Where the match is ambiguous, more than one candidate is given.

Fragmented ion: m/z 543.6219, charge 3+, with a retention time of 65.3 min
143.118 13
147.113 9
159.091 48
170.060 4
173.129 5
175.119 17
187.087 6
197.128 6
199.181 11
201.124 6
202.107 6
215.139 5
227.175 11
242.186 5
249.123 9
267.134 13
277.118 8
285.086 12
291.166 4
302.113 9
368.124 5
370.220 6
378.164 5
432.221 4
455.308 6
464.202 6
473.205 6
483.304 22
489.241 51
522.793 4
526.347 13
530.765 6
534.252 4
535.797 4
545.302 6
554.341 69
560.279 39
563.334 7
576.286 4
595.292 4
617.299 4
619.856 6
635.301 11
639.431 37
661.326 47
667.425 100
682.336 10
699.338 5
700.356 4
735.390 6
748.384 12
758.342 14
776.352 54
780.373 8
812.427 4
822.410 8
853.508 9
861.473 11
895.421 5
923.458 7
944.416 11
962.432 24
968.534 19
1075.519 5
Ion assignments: 175.119: y1, 432.221: y3, 489.241: y4, 560.279: y5, 661.326: y6, 776.352: y7, 962.432: y8, 1075.519: y9, 370.220: b3, 483.304: b4, 554.341: b5, 667.425: b6, 853.508: b7, 968.534: b8, 758.342: y7-H2O, 944.416: y8-H2O, 473.205: y8-NH3++, 455.308: a4, 526.347: a5, 639.431: a6, 302.113: internal-WD, 159.091: imm. W
Candidate: RVNLAIWDTAGQER [fairly confident, 90%]
Modified residues: none
Molecular formula: C70H113N23O22
Monoisotopic mass: 1627.8431 Da
Matched intensity: 68%
Bonds covered: 10 of 13
Observed mass: 1627.844 Da

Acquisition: This one is from Homo sapiens. The sample: strain: NB4; material: cells; medium: RPMI-1640; method: label-free nanoLC-MS/MS, Q Exactive, Top10 HCD. Proteins were digested with trypsin. Fragmentation type: HCD.